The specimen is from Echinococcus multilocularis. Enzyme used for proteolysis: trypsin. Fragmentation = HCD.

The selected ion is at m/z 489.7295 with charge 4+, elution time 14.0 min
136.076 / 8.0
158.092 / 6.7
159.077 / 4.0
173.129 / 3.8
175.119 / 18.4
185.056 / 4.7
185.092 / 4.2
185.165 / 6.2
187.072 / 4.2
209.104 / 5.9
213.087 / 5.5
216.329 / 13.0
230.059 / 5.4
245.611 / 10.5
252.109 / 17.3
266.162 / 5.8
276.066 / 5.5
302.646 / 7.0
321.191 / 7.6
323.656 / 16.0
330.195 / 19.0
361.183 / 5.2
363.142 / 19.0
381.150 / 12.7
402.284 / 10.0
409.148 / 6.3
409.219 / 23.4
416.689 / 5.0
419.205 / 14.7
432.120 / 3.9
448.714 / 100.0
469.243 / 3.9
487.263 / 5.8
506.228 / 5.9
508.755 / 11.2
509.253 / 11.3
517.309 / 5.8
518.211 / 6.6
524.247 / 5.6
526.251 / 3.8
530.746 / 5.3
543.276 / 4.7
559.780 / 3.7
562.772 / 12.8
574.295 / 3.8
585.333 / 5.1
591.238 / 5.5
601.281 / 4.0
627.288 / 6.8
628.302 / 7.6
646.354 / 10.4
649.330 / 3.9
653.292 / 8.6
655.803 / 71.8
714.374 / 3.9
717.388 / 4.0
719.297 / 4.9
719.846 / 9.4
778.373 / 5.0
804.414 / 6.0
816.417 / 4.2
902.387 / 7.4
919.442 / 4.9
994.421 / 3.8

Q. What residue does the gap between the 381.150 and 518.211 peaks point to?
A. Spacing 137.061 -> histidine (H), residue mass 137.059.

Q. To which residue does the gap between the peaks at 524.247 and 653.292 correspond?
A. The gap equals 129.045 and corresponds to glutamate (E), which has a residue mass of 129.043.

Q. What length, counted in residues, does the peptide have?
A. 16 residues long.

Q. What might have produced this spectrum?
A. HNEHKGEIDSREDAYR
Confidence in the match: 99%
Alternative assignments: nothing close

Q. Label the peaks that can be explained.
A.
- 448.714: y7^2+
- 655.803: y11^2+
- 409.219: y3
- 363.142: b3-H2O
- 175.119: y1
- 252.109: b2
- 323.656: b5^2+
- 562.772: y9^2+
- 381.150: b3
- 719.846: y12^2+
- 653.292: y5
- 136.076: immonium Y
- 627.288: y10^2+
- 158.092: y1-NH3
- 518.211: b4
- 506.228: y8^2+
- 266.162: int. HK
- 524.247: y4
- 530.746: b9^2+
- 416.689: b7^2+
- 187.072: int. GE
- 159.077: int. GE-CO
- 994.421: y8-NH3
Probably co-isolated: RKSDSIEVQQM(ox)K (3+, m/z 488.92): b4 487.263, b5 574.295, y5 649.330, y6 778.373, b7 816.417